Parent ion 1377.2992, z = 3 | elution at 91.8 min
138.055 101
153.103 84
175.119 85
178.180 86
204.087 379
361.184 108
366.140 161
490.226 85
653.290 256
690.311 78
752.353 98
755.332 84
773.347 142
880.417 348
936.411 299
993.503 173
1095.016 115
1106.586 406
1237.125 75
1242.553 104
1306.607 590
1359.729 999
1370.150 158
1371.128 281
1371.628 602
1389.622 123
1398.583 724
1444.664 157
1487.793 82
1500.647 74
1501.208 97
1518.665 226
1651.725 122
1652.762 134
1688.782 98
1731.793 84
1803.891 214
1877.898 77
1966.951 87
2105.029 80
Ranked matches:
  LEDFYSASSELFEPYYGEGGVDGDGDITRPENINAFR (probable)
Elemental formula: C183H261N45O65
Calculated mass: 4128.8501 Da
Backbone bonds with an ion: 9 of 36
Protein match: Cap-specific mRNA (nucleoside-2'-O-)-methyltransferase 1 (Cmtr1, Q9DBC3)
Organism: Mus musculus
Order not fixed by the main ion series: L1-Y5, S8-E10, P14-Y16, G17-F36
Explained peaks:
138.055 101 ?
153.103 84 ?
175.119 85 y1
178.180 86 ?
204.087 379 ?
361.184 108 ?
366.140 161 ?
490.226 85 ?
653.290 256 ?
690.311 78 ?
752.353 98 ?
755.332 84 b6
773.347 142 ?
880.417 348 ?
936.411 299 ?
993.503 173 ?
1095.016 115 y21^2
1106.586 406 ?
1237.125 75 ?
1242.553 104 b11
1306.607 590 y24^2
1359.729 999 ?
1370.150 158 ?
1371.128 281 y25^2
1371.628 602 precursor-17^3
1389.622 123 b12
1398.583 724 ?
1444.664 157 y26^2
1487.793 82 ?
1500.647 74 b13-18
1501.208 97 y27^2
1518.665 226 b13
1651.725 122 ?
1652.762 134 y30^2
1688.782 98 ?
1731.793 84 y32^2
1803.891 214 ?
1877.898 77 ?
1966.951 87 ?
2105.029 80 ?

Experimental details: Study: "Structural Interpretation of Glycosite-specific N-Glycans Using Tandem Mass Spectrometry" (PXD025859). Experimental condition: organism: Mus musculus; material: brain; treatment: untreated; extract: MAX glycopeptide enrichment. The sample was digested using trypsin. The fragmentation method was HCD, and the measurements were made on Orbitrap Fusion Lumos.